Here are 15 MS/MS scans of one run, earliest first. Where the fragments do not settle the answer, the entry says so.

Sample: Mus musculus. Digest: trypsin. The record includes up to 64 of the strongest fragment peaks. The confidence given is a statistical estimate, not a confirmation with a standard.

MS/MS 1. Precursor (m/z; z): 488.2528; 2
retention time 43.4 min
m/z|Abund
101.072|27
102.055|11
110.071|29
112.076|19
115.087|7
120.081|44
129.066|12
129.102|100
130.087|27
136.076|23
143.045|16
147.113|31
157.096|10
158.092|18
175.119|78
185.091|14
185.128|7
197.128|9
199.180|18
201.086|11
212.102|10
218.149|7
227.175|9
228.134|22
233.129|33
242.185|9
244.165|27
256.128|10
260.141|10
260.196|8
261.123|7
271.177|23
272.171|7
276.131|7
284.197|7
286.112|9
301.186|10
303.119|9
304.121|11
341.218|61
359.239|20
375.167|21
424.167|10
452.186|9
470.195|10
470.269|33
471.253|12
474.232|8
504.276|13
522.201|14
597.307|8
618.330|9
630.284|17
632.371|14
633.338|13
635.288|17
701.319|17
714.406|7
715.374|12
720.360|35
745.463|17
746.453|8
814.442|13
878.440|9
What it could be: {"PYNM[Oxidation]LPPK": "99%"}
PTMs: oxidation on M4 | Monoisotopic mass: 974.4895 Da | Observed mass: 974.491 Da
Explained peaks: y(1)-H2O 129.102, y(3) 341.218, a(2) 233.129, y(1) 147.113, y(1)-NH3 130.087, y(2) 244.165, imm. Y 136.076, b(3) 375.167, b(5) 635.288, b(4) 522.201, y(7)-CH4SO 814.442, y(6) 715.374, y(7) 878.440, b(2) 261.123

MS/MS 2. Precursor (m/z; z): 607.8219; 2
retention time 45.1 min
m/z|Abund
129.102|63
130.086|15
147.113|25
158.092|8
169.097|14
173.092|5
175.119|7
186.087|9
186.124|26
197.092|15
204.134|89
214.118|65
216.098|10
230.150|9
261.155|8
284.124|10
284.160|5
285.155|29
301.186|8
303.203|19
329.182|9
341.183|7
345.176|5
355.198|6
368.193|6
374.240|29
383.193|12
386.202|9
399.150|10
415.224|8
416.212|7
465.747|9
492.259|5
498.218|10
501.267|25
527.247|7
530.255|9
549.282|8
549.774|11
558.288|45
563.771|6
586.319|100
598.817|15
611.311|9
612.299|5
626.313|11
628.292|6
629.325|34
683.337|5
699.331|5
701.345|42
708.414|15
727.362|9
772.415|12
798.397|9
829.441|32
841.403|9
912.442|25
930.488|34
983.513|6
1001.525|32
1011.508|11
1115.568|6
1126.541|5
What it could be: {"VNATKDPDAVGK": "99%"}
PTMs: none | Monoisotopic mass: 1213.6303 Da | Observed mass: 1213.629 Da
Explained peaks: y(6) 586.319, y(2) 204.134, b(2) 214.118, y(1)-H2O 129.102, y(11)^2+ 558.288, y(7) 701.345, b(6) 629.325, y(9) 930.488, y(8) 829.441, y(10) 1001.525, y(4) 374.240, b(3) 285.155, a(2) 186.124, y(1) 147.113, y(10)^2+ 501.267, b(9) 912.442, y(3) 303.203, y(1)-NH3 130.086, b(2)-NH3 197.092, precursor-H2O^2+ 598.817, PDAV internal 383.193, b(10) 1011.508, y(11)-NH3^2+ 549.774, DPDA internal 399.150, PDA internal 284.124, y(9)^2+ 465.747, TK internal 230.150, b(4) 386.202, b(8) 841.403, b(6)-H2O 611.311, NA internal 186.087, ATK internal 301.186, y(8)^2+ 415.224, y(11)-H2O^2+ 549.282, NA-CO internal 158.092, ATKD internal 416.212, KDP internal 341.183, b(4)-H2O 368.193, y(11) 1115.568, y(10)-H2O 983.513, y(7)-H2O 683.337, TKD internal 345.176, b(6)-NH3 612.299, AT internal 173.092, y(10)-H2O^2+ 492.259

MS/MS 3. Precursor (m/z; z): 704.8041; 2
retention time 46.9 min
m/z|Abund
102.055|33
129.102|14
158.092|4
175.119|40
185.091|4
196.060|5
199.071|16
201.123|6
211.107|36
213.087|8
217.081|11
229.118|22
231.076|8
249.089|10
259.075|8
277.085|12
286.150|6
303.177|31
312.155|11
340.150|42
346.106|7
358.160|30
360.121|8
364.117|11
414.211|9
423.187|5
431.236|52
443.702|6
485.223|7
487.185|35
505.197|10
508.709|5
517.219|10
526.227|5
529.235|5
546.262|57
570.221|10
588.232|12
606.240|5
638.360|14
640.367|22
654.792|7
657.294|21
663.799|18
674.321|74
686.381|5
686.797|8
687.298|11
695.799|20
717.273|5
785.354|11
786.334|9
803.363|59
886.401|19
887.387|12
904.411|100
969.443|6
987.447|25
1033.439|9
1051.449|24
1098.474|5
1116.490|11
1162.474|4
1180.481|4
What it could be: {"[Formyl]-LSEM[Oxidation]TEQDQQR": "75%", "LS[Formyl]EM[Oxidation]TEQDQQR": "10%"}
Observed mass: 1407.594 Da
Explained peaks (best match): y(7) 904.411, y(5) 674.321, y(6) 803.363, y(4) 546.262, y(3) 431.236, b(3)-H2O 340.150, y(1) 175.119, b(2)-H2O 211.107, b(4)-H2O 487.185, imm. E 102.055, y(2) 303.177, b(3) 358.160, y(8)-CH4SO 987.447, y(8) 1051.449, b(2) 229.118, y(5)-NH3 657.294, precursor-H2O^2+ 695.799, y(7)-H2O 886.401, SE-H2O internal 199.071, y(7)-NH3 887.387, EM[Oxidation] internal 277.085, b(5)-H2O 588.232, y(9)-CH4SO 1116.490, SE internal 217.081, y(6)-H2O 785.354, SEM[Oxidation] internal 364.117, M[Oxidation]T internal 249.089, y(8)-H2O^2+ 517.219, b(4) 505.197, y(6)-NH3 786.334, y(3)-NH3 414.211, y(8)-H2O 1033.439, EM[Oxidation]-H2O internal 259.075, SEM[Oxidation]-H2O internal 346.106, y(7)-H2O^2+ 443.702, a(2) 201.123, y(2)-NH3 286.150, y(8)^2+ 526.227, b(6)-H2O 717.273, b(5) 606.240, y(4)-NH3 529.235, y(1)-NH3 158.092, y(9) 1180.481, y(9)-H2O 1162.474

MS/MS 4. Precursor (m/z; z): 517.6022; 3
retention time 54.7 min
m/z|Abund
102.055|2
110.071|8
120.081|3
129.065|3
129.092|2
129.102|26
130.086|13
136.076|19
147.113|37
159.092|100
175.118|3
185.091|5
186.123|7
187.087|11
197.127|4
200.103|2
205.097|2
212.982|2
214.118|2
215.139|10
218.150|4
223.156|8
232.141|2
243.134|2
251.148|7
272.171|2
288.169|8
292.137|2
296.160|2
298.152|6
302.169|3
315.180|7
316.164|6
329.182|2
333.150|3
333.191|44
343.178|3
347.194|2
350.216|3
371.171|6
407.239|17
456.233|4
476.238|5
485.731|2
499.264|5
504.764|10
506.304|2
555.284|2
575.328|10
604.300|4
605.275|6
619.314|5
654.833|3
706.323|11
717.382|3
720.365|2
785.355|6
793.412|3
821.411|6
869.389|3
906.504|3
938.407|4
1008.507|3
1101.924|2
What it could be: {"EIAGATPH[Carbamidomethyl]ITAAEGR": "40%"}
Observed mass: 1549.785 Da
Explained peaks: a(2) 215.139, y(9)^2+ 504.764, imm. H 110.071, y(12)^2+ 619.314, y(6) 604.300, y(8)^2+ 456.233, y(1) 175.118, y(9) 1008.507, y(7) 717.382, y(3)-H2O 343.178, y(13)^2+ 654.833, b(3)-H2O 296.160, a(1) 102.055, b(2) 243.134, y(10)^2+ 555.284, y(2) 232.141

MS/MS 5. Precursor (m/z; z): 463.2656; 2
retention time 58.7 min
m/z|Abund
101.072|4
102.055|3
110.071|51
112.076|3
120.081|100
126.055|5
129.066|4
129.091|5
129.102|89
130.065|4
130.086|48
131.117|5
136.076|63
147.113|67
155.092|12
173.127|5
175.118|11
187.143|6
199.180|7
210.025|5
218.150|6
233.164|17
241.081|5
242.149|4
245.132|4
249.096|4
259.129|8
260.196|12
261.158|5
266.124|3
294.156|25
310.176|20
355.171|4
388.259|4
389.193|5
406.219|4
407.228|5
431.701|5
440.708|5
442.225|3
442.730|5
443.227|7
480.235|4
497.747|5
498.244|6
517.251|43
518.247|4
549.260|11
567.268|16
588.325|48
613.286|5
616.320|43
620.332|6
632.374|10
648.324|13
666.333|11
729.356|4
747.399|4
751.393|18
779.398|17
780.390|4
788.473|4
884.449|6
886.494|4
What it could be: {"HK[Formyl]WSVLK": "65%", "[Formyl]-HKWSVLK": "25%"}
Observed mass: 924.517 Da
Explained peaks (best match): y(1)-H2O 129.102, y(1) 147.113, imm. H 110.071, y(1)-NH3 130.086, b(2) 294.156, b(4) 567.268, b(5)-H2O 648.324, y(2) 260.196, b(5) 666.333, b(4)-H2O 549.260, y(5) 632.374, b(3) 480.235, y(6) 788.473

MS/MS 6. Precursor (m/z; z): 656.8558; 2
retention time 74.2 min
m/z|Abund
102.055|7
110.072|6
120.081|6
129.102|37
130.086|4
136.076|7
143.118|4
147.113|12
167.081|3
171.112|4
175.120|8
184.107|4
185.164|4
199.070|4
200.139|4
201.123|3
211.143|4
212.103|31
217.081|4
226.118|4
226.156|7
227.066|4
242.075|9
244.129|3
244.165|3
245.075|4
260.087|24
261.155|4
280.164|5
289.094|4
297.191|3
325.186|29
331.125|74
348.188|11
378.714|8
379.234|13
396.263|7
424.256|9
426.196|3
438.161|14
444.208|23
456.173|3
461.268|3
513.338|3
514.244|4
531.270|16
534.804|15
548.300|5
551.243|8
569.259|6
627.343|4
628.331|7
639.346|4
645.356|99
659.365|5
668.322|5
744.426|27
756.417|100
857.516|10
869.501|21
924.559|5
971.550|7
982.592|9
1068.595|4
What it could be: {"[Formyl]-SSGALLPKPQMR": "65%", "SS[Formyl]GALLPKPQMR": "10%", "S[Formyl]SGALLPKPQMR": "10%"}
Observed mass: 1311.697 Da
Explained peaks (best match): y(6) 756.417, b(4) 331.125, b(3) 260.087, b(5) 444.208, y(7) 869.501, y(4) 531.270, y(8) 982.592, b(3)-H2O 242.075, y(1) 175.120, y(6)^2+ 378.714, y(5) 659.365, y(4)-NH3 514.244, b(5)-H2O 426.196

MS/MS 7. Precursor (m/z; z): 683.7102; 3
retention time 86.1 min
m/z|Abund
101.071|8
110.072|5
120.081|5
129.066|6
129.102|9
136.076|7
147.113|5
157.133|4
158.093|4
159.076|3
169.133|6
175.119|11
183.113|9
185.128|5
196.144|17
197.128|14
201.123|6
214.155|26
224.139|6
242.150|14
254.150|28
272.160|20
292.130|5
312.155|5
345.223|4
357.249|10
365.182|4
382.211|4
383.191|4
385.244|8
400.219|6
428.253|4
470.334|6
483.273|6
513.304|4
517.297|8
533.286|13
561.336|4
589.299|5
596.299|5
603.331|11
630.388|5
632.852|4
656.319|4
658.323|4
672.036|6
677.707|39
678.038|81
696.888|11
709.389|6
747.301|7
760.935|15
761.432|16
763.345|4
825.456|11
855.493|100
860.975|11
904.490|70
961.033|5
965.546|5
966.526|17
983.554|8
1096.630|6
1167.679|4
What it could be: {"QISAEKQYK[Trimethyl]GIIDC[Carbamidomethyl]VVR": "80%"}
Observed mass: 2048.109 Da
Explained peaks: precursor-NH3^3+ 678.038, y(15)^2+ 904.490, precursor-H2O^3+ 677.707, ISA-H2O internal 254.150, a(2) 214.155, ISA internal 272.160, y(12)^2+ 13C 761.432, y(12)^2+ 760.935, b(2) 242.150, y(4) 533.286, y(1) 175.119, y(13)^2+ 825.456, y(15)^3+ 603.331, y(11)^2+ 696.888, y(14)^2+ 860.975, IS-H2O internal 183.113, a(1) 101.071, imm. Y 136.076, IS internal 201.123, b(2)-H2O 224.139, b(4) 400.219, b(3)-NH3 312.155, y(16)^2+ 961.033, QY internal 292.130, b(4)-NH3 383.191, b(4)-H2O 382.211, y(1)-NH3 158.093, y(10)^2+ 632.852, SA internal 159.076

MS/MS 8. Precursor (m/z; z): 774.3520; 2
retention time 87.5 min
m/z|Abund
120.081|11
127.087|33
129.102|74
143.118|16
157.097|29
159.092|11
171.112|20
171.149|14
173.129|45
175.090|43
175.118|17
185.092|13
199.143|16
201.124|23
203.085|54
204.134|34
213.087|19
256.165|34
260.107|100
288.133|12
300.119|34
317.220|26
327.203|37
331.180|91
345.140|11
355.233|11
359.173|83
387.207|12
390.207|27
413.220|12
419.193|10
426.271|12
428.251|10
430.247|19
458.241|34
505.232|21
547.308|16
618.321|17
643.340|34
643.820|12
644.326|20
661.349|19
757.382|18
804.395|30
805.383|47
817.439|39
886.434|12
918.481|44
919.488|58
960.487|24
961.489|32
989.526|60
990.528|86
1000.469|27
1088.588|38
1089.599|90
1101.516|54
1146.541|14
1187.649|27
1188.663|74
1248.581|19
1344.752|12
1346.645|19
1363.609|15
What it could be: {"SPDFTNENPLET[Formyl]R": "35%"}
Observed mass: 1546.689 Da
Explained peaks: y(9) 1101.516, b(3) 300.119, y(5) 643.340, a(2) 157.097, y(8) 1000.469, y(10) 1248.581, y(6) 757.382, y(1) 175.118, y(11) 1363.609, b(2) 185.092, imm. F 120.081

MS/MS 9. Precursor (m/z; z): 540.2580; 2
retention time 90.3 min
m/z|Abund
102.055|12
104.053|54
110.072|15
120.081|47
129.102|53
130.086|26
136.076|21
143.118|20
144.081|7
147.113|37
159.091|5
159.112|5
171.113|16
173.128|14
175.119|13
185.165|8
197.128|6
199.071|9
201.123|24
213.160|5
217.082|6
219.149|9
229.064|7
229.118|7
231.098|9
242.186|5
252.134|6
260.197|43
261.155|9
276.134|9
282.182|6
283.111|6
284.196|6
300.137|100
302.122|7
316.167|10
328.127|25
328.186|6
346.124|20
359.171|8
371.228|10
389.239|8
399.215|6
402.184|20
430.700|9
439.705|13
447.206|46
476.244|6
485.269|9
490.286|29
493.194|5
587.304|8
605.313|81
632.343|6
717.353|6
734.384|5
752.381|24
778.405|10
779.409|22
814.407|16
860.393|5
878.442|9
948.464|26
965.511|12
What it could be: {"MN[Ammonia-loss]VFDTELK": "75%"}
Observed mass: 1078.501 Da
Explained peaks: a(3) 300.137, y(5) 605.313, imm. M 104.053, y(1)-H2O 129.102, imm. F 120.081, y(2) 260.197, y(1) 147.113, y(4) 490.286, y(1)-NH3 130.086, y(8) 948.464, y(6) 752.381, DTE internal 346.124, imm. E 102.055, y(3)-H2O 371.228, DT-H2O internal 199.071, TE internal 231.098, y(5)-H2O 587.304, y(3) 389.239, b(2) 229.064, DT internal 217.082, FDTE internal 493.194, y(2)-H2O 242.186

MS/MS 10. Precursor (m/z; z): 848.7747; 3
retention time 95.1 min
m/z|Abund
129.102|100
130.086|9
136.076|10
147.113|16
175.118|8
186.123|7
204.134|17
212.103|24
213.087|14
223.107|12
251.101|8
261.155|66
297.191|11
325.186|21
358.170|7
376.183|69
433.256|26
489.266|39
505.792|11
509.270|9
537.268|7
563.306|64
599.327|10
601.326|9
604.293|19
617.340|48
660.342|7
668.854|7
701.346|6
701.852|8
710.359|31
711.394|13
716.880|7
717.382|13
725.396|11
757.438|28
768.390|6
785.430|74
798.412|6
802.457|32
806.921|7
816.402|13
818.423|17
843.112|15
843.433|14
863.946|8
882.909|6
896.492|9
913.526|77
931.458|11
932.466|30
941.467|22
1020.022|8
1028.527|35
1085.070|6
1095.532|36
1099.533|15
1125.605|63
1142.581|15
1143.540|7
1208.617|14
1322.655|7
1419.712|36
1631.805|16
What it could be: {"RYLPSPAKPDPNLYNTLDLN[Deamidated]GGK": "99%"}
PTMs: deamidation on N20 | Monoisotopic mass: 2543.3020 Da | Observed mass: 2543.302 Da
Explained peaks: y(1)-H2O 129.102, b(8) 913.526, b(7) 785.430, y(4) 376.183, y(3) 261.155, b(10)^2+ 563.306, b(10) 1125.605, b(5) 617.340, y(5) 489.266, y(13) 1419.712, y(10) 1095.532, b(18)^2+ 1028.527, y(13)^2+ 710.359, y(9) 932.466, a(7) 757.438, b(3) 433.256, PN internal 212.103, PNL internal 325.186, y(6) 604.293, y(8) 818.423, y(2) 204.134, y(1) 147.113, b(20)^2+ 1142.581, PD internal 213.087, y(11) 1208.617, y(15)^2+ 816.402, y(7) 717.382, PAK internal 297.191, b(9)^2+ 505.792, b(13)^2+ 725.396, imm. Y 136.076, b(5)-H2O 599.327, b(8)-NH3 896.492, y(1)-NH3 130.086, PAKPD internal 509.270, y(13)-NH3^2+ 701.852, b(15)^2+ 863.946, b(18)-NH3^2+ 1020.022, b(14)^2+ 806.921, y(4)-H2O 358.170, b(13)-NH3^2+ 716.880, y(2)-H2O 186.123, b(12)-NH3^2+ 660.342, y(12) 1322.655, PDPNL internal 537.268, b(12)^2+ 668.854, b(19)^2+ 1085.070, b(14)-NH3^2+ 798.412

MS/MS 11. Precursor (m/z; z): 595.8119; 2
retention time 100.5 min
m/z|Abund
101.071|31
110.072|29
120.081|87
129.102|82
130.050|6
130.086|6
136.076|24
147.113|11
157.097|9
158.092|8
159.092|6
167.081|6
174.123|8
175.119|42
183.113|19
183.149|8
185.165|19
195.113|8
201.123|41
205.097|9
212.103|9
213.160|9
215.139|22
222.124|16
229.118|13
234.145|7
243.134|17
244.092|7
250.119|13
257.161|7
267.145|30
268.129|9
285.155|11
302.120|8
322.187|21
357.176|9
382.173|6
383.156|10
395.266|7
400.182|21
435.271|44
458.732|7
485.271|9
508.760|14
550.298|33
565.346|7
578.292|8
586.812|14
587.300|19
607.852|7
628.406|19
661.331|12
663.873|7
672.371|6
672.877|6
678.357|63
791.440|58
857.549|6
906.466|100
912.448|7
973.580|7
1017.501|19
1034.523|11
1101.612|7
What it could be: {"[Formyl]-KQDLQDLFR": "90%"}
PTMs: formylation on the N-terminus | Monoisotopic mass: 1189.6091 Da | Observed mass: 1189.609 Da
Explained peaks: y(7) 906.466, imm. F 120.081, a(1) 129.102, y(5) 678.357, y(6) 791.440, y(3) 435.271, y(1) 175.119, DL-CO internal 201.123, y(4) 550.298, imm. Q 101.071, b(2)-H2O 267.145, b(3) 400.182, y(2) 322.187, y(8)-NH3 1017.501, precursor-NH3^2+ 587.300, b(8)^2+ 508.760, DL internal 229.118, y(5)-NH3 661.331, y(8) 1034.523, b(2) 285.155, b(3)-NH3 383.156, b(1) 157.097, QDL internal 357.176, b(2)-NH3 268.129, y(1)-NH3 158.092, QD internal 244.092, a(2) 257.161, b(3)-H2O 382.173

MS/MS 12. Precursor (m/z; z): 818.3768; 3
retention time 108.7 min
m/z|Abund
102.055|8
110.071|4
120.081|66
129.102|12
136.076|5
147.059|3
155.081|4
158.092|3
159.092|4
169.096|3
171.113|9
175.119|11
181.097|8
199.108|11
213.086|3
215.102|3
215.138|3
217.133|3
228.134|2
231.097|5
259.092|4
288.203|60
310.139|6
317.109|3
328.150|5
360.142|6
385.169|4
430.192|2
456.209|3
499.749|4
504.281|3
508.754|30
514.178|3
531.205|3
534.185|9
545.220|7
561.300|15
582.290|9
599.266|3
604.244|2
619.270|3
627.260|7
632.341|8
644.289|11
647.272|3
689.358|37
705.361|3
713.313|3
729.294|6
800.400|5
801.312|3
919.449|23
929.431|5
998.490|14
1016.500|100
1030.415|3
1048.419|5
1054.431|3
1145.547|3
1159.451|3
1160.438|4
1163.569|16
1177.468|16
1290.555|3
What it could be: {"VDSDNLC[Carbamidomethyl]TE[Methyl]EIFPTEGAGTDLR": "85%"}
PTMs: carbamidomethylation on C7 and methylation on E9 | Monoisotopic mass: 2452.1064 Da | Observed mass: 2452.109 Da
Explained peaks: y(10) 1016.500, imm. F 120.081, y(2) 288.203, y(7) 689.358, y(10)^2+ 508.754, y(9) 919.449, b(10) 1177.468, y(11) 1163.569, y(5) 561.300, y(10)-H2O 998.490, PT internal 199.108, y(1) 175.119, b(6) 644.289, PT-CO internal 171.113, y(11)^2+ 582.290, C[Carbamidomethyl]TE[Methyl]E internal 534.185, imm. E 102.055, y(6) 632.341, PT-H2O internal 181.097, b(6)-NH3 627.260, PTE-H2O internal 310.139, b(9) 1048.419, TE internal 231.097, PTE internal 328.150, b(10)-NH3 1160.438, y(10)-H2O^2+ 499.749, PTEG internal 385.169, b(2) 215.102, b(11) 1290.555, b(5)-NH3 514.178, PTEGA internal 456.209, b(10)-H2O 1159.451, b(5) 531.205, TE-H2O internal 213.086, b(9)-H2O 1030.415, SDN internal 317.109, y(1)-NH3 158.092, y(4) 504.281, NL internal 228.134, SDNL internal 430.192

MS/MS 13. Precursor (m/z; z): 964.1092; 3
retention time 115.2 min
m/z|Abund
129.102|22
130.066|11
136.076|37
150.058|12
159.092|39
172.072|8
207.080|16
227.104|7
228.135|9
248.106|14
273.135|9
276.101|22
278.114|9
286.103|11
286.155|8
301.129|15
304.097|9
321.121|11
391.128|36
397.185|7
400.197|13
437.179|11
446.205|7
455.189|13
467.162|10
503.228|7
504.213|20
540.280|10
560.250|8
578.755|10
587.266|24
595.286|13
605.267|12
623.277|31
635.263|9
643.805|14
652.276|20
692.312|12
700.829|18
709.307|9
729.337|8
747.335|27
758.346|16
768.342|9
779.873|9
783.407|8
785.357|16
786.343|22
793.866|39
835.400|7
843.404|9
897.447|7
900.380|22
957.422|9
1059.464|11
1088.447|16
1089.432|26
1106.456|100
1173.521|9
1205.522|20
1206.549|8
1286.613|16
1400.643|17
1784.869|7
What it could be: {"TC[Propionamide]DIKDPSQNINWVVPEGGGGPAYNGM": "75%"}
Observed mass: 2889.306 Da
Explained peaks: y(12) 1106.456, b(13)^2+ 793.866, imm. W 159.092, imm. Y 136.076, b(3) 391.128, b(6) 747.335, y(12)-NH3 1089.432, b(10)^2+ 587.266, b(2) 276.101, y(6) 652.276, y(13) 1205.522, b(4) 504.213, b(12)^2+ 700.829, b(12) 1400.643, y(2) 207.080, b(11) 1286.613, b(13)-NH3^2+ 785.357, y(12)-H2O 1088.447, NW internal 301.129, b(11)^2+ 643.805, a(2) 248.106, NWV internal 400.197, PEGGGG internal 455.189, y(1) 150.058, b(12)-NH3^2+ 692.312, y(3) 321.121, b(9) 1059.464, b(10)-NH3^2+ 578.755, y(4)-NH3 467.162, PSQNI internal 540.280, b(10) 1173.521, NW-CO internal 273.135, y(3)-NH3 304.097, y(7) 709.307, NI internal 228.135, b(14)^2+ 843.404, YN internal 278.114, WV internal 286.155, NG internal 172.072, b(15) 1784.869, PAYN internal 446.205, PAYNG internal 503.228, PE internal 227.104

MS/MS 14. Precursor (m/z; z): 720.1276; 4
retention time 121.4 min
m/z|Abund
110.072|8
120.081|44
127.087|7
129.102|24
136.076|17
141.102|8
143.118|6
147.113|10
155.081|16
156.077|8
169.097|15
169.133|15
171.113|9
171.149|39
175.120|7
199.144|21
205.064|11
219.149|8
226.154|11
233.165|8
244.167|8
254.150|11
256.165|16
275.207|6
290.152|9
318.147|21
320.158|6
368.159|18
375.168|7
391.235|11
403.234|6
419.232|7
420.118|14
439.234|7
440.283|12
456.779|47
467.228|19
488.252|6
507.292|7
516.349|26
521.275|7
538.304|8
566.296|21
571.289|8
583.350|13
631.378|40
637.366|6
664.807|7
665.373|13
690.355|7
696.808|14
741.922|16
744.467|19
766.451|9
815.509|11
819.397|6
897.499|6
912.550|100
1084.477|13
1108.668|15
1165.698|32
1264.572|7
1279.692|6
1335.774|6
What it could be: {"VVGYFVSGC[Carbamidomethyl]DPTIM[Oxidation]GIGPVPAIN[Deamidated]GALKK": "98%"}
PTMs: carbamidomethylation on C9, oxidation on M14 and deamidation on N23 | Monoisotopic mass: 2876.4816 Da | Observed mass: 2876.481 Da
Explained peaks: y(9) 912.550, y(9)^2+ 456.779, imm. F 120.081, y(6) 631.378, a(2) 171.149, y(12) 1165.698, y(5) 516.349, y(1)-H2O 129.102, b(2) 199.144, b(5) 566.296, IM[Oxidation]G internal 318.147, y(7) 744.467, VGYF internal 467.228, GYF internal 368.159, imm. Y 136.076, GP internal 155.081, b(3) 256.165, y(15)^2+ 741.922, y(11) 1108.668, PA internal 169.097, SGC[Carbamidomethyl]D internal 420.118, y(12)^2+ 583.350, b(10) 1084.477, b(6) 665.373, a(4) 391.235, GPV internal 254.150, M[Oxidation]G internal 205.064, y(1) 147.113, GI internal 171.113, PA-CO internal 141.102, a(5) 538.304, b(12)-H2O 1264.572, b(4) 419.232, y(20)^3+ 690.355, GP-CO internal 127.087, M[Oxidation]GIG internal 375.168, y(2) 275.207, GI-CO internal 143.118, a(6) 637.366, VGY internal 320.158

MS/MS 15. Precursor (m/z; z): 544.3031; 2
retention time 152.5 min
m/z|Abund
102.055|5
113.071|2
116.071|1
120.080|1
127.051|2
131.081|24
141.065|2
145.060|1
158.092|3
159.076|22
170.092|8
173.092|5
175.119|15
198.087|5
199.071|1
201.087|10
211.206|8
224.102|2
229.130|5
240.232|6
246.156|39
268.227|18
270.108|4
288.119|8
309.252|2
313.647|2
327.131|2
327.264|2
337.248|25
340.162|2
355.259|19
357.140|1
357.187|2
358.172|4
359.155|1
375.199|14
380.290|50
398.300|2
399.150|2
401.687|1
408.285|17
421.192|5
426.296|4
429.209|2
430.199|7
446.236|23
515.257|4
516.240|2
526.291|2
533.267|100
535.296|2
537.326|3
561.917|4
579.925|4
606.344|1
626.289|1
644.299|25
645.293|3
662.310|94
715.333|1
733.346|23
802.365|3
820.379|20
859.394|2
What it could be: {"[Myristoyl]-GSAESAEAR": "90%"}
PTMs: myristoylation on the N-terminus | Monoisotopic mass: 1086.5921 Da | Observed mass: 1086.592 Da
Explained peaks: y(5) 533.267, y(6) 662.310, y(2) 246.156, y(6)-H2O 644.299, b(2)-H2O 337.248, SA-CO internal 131.081, y(4) 446.236, y(7) 733.346, SA internal 159.076, y(8) 820.379, b(2) 355.259, b(1) 268.227, b(3)-H2O 408.285, y(1) 175.119, y(3) 375.199, AE internal 201.087, SAE internal 288.119, a(1) 240.232, imm. E 102.055, y(2)-NH3 229.130, AE-CO internal 173.092, y(3)-NH3 358.172, b(3) 426.296, y(5)-H2O 515.257, SAE-H2O internal 270.108, y(1)-NH3 158.092, y(8)-H2O 802.365, b(4)-H2O 537.326, a(2) 327.264, y(5)-NH3 516.240, y(4)-NH3 429.209, precursor-H2O^2+ 535.296, y(3)-H2O 357.187, SA-H2O internal 141.065, a(3) 398.300, y(7)-H2O 715.333, y(8)-H2O^2+ 401.687, AESA internal 359.155